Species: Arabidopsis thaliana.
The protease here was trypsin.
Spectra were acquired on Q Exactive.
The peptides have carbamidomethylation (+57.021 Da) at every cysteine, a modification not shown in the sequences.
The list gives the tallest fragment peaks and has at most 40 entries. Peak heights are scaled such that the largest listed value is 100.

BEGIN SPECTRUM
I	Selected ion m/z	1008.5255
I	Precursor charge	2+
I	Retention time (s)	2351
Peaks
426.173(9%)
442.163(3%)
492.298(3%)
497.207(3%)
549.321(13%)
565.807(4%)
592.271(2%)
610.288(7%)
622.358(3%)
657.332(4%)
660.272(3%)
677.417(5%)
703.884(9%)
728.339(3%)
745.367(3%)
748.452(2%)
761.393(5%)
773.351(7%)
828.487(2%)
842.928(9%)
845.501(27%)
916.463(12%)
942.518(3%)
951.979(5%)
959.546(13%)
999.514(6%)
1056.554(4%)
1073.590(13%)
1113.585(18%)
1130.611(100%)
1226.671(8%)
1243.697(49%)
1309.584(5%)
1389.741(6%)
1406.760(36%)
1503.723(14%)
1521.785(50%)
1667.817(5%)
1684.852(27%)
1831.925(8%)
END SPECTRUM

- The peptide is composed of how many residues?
  Residue count: 18.

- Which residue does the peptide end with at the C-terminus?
  R, that is, arginine.

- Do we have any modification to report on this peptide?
  No, there is none to report.

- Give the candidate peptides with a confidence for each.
  1. LAFYDYIGNNPAKGGLFR (confidence 99%)

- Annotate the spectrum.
  1130.611: y11+, 1521.785: y14+, 1243.697: y12+, 1406.760: y13+, 845.501: y8+, 1684.852: y15+, 1113.585: y11-NH3+, 1073.590: y10+, 549.321: y5+, 959.546: y9+, 916.463: y16++, 703.884: y13++, 842.928: y15++, 1831.925: y16+, 1226.671: y12-NH3+, 610.288: b5+, 773.351: b6+, 1389.741: y13-NH3+, 999.514: p-H2O++, 951.979: y17++, 1667.817: y15-NH3+, 761.393: y14++, 677.417: y6+, 1056.554: y10-NH3+, 565.807: y11++, 497.207: internal AFYD, 442.163: internal YDY, 622.358: y12++, 942.518: y9-NH3+, 492.298: y4+, 748.452: y7+, 828.487: y8-NH3+, 592.271: b5-H2O+

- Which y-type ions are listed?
  y4, y5, y6, y7, y8, y9, y10, y11, y12, y13, y14, y15, y16 and y17.

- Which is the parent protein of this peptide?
  Photosystem II CP47 reaction center protein (psbB, P56777), residues 309 to 326.

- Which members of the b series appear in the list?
  b5 and b6.

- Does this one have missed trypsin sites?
  Missed cleavages: 1; C-terminal to K13.